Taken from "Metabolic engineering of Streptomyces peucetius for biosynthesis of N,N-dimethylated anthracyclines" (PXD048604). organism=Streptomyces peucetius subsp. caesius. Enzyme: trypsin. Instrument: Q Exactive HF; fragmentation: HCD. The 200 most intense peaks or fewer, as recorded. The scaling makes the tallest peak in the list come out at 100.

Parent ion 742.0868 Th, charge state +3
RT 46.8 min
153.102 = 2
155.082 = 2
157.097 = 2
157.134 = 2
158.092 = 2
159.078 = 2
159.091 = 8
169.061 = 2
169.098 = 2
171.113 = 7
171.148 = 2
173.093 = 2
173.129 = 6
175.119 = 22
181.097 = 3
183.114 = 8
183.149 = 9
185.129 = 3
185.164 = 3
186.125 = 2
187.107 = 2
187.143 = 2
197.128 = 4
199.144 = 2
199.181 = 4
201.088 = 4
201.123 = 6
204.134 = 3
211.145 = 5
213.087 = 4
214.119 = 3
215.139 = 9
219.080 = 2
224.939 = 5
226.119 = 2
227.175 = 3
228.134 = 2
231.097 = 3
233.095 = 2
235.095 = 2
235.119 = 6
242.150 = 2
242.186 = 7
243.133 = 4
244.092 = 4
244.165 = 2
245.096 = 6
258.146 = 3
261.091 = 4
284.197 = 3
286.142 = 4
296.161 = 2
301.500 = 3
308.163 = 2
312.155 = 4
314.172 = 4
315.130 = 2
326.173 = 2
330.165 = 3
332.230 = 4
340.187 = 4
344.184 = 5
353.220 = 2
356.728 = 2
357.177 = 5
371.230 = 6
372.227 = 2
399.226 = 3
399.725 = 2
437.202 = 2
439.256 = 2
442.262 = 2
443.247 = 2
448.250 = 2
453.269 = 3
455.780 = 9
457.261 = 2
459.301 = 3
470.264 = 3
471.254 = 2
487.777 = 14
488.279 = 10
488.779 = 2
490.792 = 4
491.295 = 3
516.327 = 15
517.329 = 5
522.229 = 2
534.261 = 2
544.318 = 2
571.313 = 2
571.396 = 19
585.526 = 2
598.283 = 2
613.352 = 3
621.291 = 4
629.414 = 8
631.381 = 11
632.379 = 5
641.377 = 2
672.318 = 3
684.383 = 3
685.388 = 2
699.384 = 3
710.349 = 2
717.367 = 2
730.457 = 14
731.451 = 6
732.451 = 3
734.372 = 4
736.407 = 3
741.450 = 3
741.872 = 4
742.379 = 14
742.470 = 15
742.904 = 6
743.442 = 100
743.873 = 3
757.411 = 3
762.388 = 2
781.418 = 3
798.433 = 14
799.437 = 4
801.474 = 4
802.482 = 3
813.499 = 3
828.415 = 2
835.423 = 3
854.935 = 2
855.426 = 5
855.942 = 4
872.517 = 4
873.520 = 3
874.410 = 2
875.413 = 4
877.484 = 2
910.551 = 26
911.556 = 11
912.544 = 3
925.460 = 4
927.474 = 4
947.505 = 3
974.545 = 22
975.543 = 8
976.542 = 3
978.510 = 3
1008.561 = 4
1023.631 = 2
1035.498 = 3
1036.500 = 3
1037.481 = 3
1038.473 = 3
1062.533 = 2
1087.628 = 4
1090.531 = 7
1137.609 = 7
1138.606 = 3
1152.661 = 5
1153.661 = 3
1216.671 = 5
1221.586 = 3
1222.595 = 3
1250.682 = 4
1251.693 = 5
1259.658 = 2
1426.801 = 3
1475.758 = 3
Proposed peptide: LKELAENPIELPM[Oxidation]TIGGVKR
Conf.: 99%
Competing matches: none close
Mods: oxidation on M13
Chemical formula: C98H170N26O30S
Precursor mass error: +4.0 ppm
Intensity explained: 35%
Protein match: L-glutamate gamma-semialdehyde dehydrogenase (pruA, A0ABY6IC57)
Protein's organism: Streptomyces peucetius
Neutral mass: 2223.239 Da
Order not shown by the fragments: L1-K2, L4-E6, G17-K19
Assignments: y1-17 at 158.092 | y1 at 175.119 | internal-GGV at 214.119 | internal-IGG at 228.134 | b2 at 242.186 | internal-ELA-18 at 296.161 | internal-ELA at 314.172 | internal-AEN at 315.130 | internal-PIE at 340.187 | b3-18 at 353.220 | y7-18^2 at 356.728 | b3 at 371.230 | y8^2 at 439.256 | internal-KELA at 442.262 | b8^2 at 448.250 | internal-PIEL at 453.269 | y9-64^2 at 455.780 | y4 at 459.301 | y9^2 at 487.777 | y9^2 M+1 at 488.279 | y9^2 M+2 at 488.779 | y5 at 516.327 | y5 M+1 at 517.329 | y10^2 at 544.318 | y6 at 629.414 | b6 at 684.383 | b6 M+1 at 685.388 | y7 at 730.457 | precursor-17^3 at 736.407 | b7-17 at 781.418 | b7 at 798.433 | b7 M+1 at 799.437 | y8 at 877.484 | y9-64 at 910.551 | y9-64 M+1 at 911.556 | y9 at 974.545 | y9 M+1 at 975.543 | y9 M+2 at 976.542 | b9 at 1008.561 | y10-64 at 1023.631 | y10 at 1087.628 | b10 at 1137.609 | b10 M+1 at 1138.606 | y11 at 1216.671 | b11 at 1250.682 | b11 M+1 at 1251.693 | y13 at 1426.801
Apparently also in the isolation window: VTELAPHSEAWEAAVGELKGK/3 at m/z 741.39, with b2 at 201.123 | y2 at 204.134 | b3 at 330.165 | y3 at 332.230 | b4 at 443.247 | y6 at 631.381 | y9 at 872.517 | b11 at 1221.586